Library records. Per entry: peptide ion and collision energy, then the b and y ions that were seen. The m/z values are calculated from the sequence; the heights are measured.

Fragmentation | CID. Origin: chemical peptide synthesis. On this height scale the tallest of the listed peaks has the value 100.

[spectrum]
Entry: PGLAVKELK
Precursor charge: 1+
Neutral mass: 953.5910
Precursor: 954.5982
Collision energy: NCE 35
- 268.166   1 "b3"
- 339.203   16 "b4"
- 389.239   3 "y3"
- 438.271   20 "b5"
- 517.334   12 "y4"
- 566.366   22 "b6"
- 616.403   7 "y5"
- 687.440   5 "y6"
- 695.409   20 "b7"
- 800.524   3 "y7"
- 808.493   100 "b8"
- 857.545   2 "y8"

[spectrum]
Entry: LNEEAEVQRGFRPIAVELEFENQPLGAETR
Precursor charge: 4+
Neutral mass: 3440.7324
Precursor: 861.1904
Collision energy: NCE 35
- 276.167   4 "y2"
- 372.206   7 "y7++"
- 405.209   6 "y3"
- 476.246   5 "y4"
- 493.257   1 "y9++"
- 533.268   14 "y5"
- 631.312   3 "y11++"
- 646.352   4 "y6"
- 647.006   6 "b17+++"
- 684.701   5 "b18+++"
- 695.833   1 "y12++"
- 715.363   2 "b12++"
- 727.715   10 "b19+++"
- 743.405   71 "y7"
- 776.738   8 "b20+++"
- 785.368   1 "b7"
- 791.745   1 "y21+++"
- 816.897   2 "y14++"
- 819.752   7 "b21+++"
- 820.431   10 "b14++"
- 843.778   3 "y22+++"
- 871.463   4 "y8"
- 900.452   100 "b23+++"
- 901.950   40 "y16++"
- 905.484   13 "b16++"
- 913.426   1 "b8"
- 962.502   2 "y25+++"
- 970.005   13 "b17++"
- 970.498   34 "b25+++"
- 985.506   11 "y9"
- 986.181   7 "y26+++"
- 989.505   7 "b26+++"
- 1007.018   2 "y18++"
- 1013.184   8 "b27+++"
- 1026.547   17 "b18++"
- 1056.198   7 "b28+++"
- 1072.209   2 "y28+++"
- 1085.069   2 "y19++"
- 1089.881   4 "b29+++"
- 1091.069   59 "b19++"
- 1114.549   3 "y10"
- 1164.603   18 "b20++"
- 1229.124   17 "b21++"
- 1261.617   1 "y11"
- 1286.146   5 "b22++"
- 1350.175   15 "b23++"

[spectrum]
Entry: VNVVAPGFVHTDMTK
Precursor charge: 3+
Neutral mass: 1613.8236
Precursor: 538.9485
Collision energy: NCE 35
- 214.119   19 "b2"
- 313.187   15 "b3"
- 412.255   4 "b4"
- 483.293   3 "b5"
- 494.228   2 "y4"
- 510.785   4 "b10++"
- 518.250   2 "y9++"
- 566.776   26 "y10++"
- 602.295   35 "y11++"
- 651.829   100 "y12++"
- 701.363   83 "y13++"
- 732.334   1 "y6"
- 734.866   1 "b14++"
- 758.385   10 "y14++"

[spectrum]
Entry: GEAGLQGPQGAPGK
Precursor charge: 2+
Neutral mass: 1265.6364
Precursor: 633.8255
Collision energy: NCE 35
- 187.071   1 "b2"
- 204.134   3 "y2"
- 258.108   5 "b3"
- 301.187   83 "y3"
- 315.130   2 "b4"
- 327.682   3 "y7++"
- 372.224   5 "y4"
- 420.222   3 "y9++"
- 428.214   15 "b5"
- 429.246   16 "y5"
- 476.764   6 "y10++"
- 505.275   10 "y11++"
- 540.793   29 "y12++"
- 556.273   28 "b6"
- 557.304   6 "y6"
- 605.315   3 "y13++"
- 613.294   10 "b7"
- 654.357   18 "y7"
- 711.378   95 "y8"
- 838.405   11 "b9"
- 839.437   43 "y9"
- 895.427   5 "b10"
- 952.521   4 "y10"
- 966.464   100 "b11"
- 1009.543   8 "y11"
- 1063.517   2 "b12"
- 1080.580   3 "y12"
- 1120.538   7 "b13"

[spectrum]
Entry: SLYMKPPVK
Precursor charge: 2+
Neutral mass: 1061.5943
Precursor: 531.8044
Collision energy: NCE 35
- 201.123   8 "b2"
- 312.165   2 "b5++"
- 343.234   2 "y3"
- 364.187   17 "b3"
- 409.217   1 "b7++"
- 431.746   100 "y7++"
- 440.287   27 "y4"
- 488.288   10 "y8++"
- 495.227   5 "b4"
- 568.382   21 "y5"
- 623.322   2 "b5"
- 699.422   31 "y6"
- 862.486   37 "y7"
- 916.496   7 "b8"